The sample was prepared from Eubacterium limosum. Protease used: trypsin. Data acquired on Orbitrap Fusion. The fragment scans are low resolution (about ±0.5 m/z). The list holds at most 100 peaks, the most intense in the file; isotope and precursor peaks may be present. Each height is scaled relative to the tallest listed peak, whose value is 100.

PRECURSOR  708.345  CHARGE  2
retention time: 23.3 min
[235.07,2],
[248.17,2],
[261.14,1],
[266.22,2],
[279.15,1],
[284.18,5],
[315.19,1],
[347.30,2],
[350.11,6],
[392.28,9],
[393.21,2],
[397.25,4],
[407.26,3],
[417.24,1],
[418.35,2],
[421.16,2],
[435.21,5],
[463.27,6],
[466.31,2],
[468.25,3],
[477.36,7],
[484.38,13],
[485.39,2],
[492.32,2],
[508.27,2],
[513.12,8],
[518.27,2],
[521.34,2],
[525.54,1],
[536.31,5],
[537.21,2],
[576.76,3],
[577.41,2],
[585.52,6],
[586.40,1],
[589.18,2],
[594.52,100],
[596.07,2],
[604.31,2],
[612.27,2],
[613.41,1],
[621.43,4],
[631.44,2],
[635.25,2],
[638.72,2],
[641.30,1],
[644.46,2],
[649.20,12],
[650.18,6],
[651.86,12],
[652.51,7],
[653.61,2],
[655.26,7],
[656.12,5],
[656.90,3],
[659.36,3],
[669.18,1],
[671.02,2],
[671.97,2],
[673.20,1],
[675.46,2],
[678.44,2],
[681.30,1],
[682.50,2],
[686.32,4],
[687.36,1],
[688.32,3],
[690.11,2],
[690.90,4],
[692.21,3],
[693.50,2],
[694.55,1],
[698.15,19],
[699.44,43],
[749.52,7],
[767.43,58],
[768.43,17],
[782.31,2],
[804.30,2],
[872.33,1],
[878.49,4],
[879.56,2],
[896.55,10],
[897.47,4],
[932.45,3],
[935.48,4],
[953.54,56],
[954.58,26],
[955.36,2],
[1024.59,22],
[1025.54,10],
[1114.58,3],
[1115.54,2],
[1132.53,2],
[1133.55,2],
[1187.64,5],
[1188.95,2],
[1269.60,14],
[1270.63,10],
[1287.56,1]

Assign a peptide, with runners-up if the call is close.
#1 IDYAGEGPESLHK (99%)

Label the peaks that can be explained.
266.22 y2-H2O
284.18 y2
392.28 b3
393.21 b3 iso1
397.25 y3
435.21 a4
463.27 b4
477.36 y9 2+
484.38 y4
485.39 y4 iso1
594.52 y11 2+
649.20 b6
650.18 b6 iso1
651.86 y12 2+
688.32 b7-H2O
699.44 p-H2O 2+
749.52 y7-H2O
767.43 y7
768.43 y7 iso1
878.49 y8-H2O
896.55 y8
897.47 y8 iso1
932.45 b9
935.48 y9-H2O
953.54 y9
954.58 y9 iso1
1024.59 y10
1025.54 y10 iso1
1114.58 b11-H2O
1115.54 b11-H2O iso1
1132.53 b11
1187.64 y11
1269.60 b12
1270.63 b12 iso1